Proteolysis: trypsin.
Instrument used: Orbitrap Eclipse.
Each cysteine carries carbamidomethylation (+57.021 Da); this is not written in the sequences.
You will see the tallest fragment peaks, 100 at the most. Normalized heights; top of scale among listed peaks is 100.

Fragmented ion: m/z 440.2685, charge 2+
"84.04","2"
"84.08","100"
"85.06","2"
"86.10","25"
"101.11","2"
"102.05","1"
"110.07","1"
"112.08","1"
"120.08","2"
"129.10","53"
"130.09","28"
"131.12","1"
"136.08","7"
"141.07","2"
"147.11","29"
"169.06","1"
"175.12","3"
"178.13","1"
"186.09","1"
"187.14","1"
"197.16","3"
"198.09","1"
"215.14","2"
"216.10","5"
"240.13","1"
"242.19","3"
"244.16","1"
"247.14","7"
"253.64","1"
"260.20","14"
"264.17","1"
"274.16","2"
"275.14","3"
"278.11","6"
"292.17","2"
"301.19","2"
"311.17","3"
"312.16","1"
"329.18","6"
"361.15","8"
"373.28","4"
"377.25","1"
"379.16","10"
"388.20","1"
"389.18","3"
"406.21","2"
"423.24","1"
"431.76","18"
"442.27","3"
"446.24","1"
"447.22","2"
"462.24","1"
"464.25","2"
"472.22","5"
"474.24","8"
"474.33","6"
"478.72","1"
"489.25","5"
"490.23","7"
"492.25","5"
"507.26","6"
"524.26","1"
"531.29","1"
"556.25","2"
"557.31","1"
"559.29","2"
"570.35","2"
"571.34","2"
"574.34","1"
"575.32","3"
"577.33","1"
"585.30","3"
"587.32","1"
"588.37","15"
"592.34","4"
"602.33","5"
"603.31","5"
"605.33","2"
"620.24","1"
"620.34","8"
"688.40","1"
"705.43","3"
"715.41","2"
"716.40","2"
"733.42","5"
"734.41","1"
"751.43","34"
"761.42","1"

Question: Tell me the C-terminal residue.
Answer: Lysine, symbol K.

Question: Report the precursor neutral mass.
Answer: 878.522 Da, the result of (m/z minus 1.00728) times 2.

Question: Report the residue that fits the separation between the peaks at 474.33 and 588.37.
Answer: Taking the difference yields 114.04, in agreement with asparagine (N), residue mass 114.04.

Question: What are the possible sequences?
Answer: KYNTLLK (0.99)

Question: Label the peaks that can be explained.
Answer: 147.11 is y1; 260.20 is y2; 373.28 is y3; 474.33 is y4; 588.37 is y5; 751.43 is y6; 292.17 is b2; 406.21 is b3; 507.26 is b4; 620.34 is b5; 733.42 is b6; 129.10 is y1-H2O; 130.09 is y1-NH3; 242.19 is y2-H2O; 571.34 is y5-NH3; 734.41 is y6-NH3; 274.16 is b2-H2O; 275.14 is b2-NH3; 388.20 is b3-H2O; 389.18 is b3-NH3; 489.25 is b4-H2O; 490.23 is b4-NH3; 602.33 is b5-H2O; 603.31 is b5-NH3; 715.41 is b6-H2O; 716.40 is b6-NH3; 101.11 is a1; 264.17 is a2; 592.34 is a5; 705.43 is a6; 431.76 is p-NH3++; 187.14 is TL-CO internal; 198.09 is NT-H2O internal; 215.14 is TL internal; 216.10 is NT internal; 278.11 is YN internal; 311.17 is NTL-H2O internal; 329.18 is NTL internal; 361.15 is YNT-H2O internal; 379.16 is YNT internal; 442.27 is NTLL internal; 492.25 is YNTL internal; 84.08 is imm(K-NH3); 86.10 is imm(L/I); 136.08 is imm(Y)

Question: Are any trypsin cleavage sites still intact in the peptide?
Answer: Number missed: 1, directly after K1.